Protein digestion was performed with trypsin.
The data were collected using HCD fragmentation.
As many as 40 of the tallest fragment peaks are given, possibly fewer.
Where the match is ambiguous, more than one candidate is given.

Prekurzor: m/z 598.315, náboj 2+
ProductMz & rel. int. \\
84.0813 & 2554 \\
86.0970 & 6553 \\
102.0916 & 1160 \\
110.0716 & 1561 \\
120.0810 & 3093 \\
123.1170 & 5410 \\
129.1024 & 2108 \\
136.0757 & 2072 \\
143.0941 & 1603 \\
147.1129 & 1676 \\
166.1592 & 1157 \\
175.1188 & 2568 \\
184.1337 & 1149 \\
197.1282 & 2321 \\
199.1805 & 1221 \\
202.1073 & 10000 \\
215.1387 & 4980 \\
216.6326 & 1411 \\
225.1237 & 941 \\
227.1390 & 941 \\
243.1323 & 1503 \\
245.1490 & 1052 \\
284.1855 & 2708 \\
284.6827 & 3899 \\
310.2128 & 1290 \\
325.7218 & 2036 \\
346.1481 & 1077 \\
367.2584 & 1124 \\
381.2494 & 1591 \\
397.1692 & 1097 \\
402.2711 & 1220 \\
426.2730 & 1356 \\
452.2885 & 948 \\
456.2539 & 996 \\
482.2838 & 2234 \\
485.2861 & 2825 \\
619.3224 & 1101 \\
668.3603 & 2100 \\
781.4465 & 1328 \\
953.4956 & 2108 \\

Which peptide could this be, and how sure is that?
EIGDLWGHLR
Match probability: 99%

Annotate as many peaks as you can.
86.0970 immonium L/I, 110.0716 immonium H, 175.1188 y1, 215.1387 a2, 225.1237 b2-H2O, 243.1323 b2, 397.1692 b4-H2O, 482.2838 y4, 668.3603 y5, 781.4465 y6, 953.4956 y8